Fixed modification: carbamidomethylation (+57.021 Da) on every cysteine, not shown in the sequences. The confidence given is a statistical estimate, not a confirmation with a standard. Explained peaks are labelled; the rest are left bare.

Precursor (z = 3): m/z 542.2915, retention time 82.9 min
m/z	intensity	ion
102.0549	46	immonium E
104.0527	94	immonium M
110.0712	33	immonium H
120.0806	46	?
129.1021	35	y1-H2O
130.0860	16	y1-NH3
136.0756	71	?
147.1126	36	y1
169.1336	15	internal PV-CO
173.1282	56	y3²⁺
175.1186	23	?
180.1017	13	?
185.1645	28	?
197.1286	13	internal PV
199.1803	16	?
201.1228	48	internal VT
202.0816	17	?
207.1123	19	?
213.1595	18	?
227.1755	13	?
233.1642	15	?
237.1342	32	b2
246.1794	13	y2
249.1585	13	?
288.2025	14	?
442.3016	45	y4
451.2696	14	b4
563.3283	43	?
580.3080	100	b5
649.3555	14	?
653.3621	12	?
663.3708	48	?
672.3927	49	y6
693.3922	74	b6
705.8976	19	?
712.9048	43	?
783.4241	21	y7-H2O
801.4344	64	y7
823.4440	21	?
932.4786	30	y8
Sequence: HVTLEIMETEPVVK
Confidence: confident, 99%
Calculated mass: 1623.8542 Da | Precursor mass error: -0.9 ppm | Bonds covered: 10 of 13 | Neutral mass: 1623.853 Da | Order not shown by the fragments: H1-V2, T3-L4, T9-E10

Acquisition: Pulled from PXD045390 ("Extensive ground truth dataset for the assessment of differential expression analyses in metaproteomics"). Digest: trypsin. Fragmentation was carried out by HCD, with Orbitrap Exploris 480 as the instrument.